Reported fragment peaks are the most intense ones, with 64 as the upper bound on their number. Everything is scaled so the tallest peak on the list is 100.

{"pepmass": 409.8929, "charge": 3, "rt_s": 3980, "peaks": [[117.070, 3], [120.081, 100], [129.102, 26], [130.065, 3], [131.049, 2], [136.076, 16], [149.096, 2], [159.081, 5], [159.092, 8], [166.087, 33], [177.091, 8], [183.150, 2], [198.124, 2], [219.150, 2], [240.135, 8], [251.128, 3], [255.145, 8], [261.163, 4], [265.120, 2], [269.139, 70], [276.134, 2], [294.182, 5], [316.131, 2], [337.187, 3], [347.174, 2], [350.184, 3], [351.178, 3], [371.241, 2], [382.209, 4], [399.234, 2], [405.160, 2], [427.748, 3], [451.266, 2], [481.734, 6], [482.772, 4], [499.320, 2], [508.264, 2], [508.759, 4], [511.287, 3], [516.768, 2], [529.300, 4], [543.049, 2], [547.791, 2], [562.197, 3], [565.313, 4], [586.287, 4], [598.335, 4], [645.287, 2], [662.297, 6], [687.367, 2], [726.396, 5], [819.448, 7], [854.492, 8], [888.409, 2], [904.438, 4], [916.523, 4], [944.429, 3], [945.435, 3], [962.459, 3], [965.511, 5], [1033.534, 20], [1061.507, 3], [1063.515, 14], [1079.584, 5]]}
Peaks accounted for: 120.081 (immonium F), 136.076 (immonium Y), 166.087 (y1), 294.182 (y2), 511.287 (b5-H2O), 529.300 (b5), 586.287 (y4)
What it could be:
- KTIEGIYEKF (0.90)
Modifications: none; Elemental formula: C58H90N12O17; Error: +1.8 ppm; Bond coverage: 4 of 9; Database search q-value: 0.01; Taxon: Homo sapiens

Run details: The biological source of the sample is Homo sapiens. Sample details: material: primary tumor tissue (colon); clinical group: colorectal adenocarcinoma; extract: HLA class I peptides (W6/32 immunoprecipitation). Peptides analyzed as is, no protease digest. The instrument used was Orbitrap Ascend.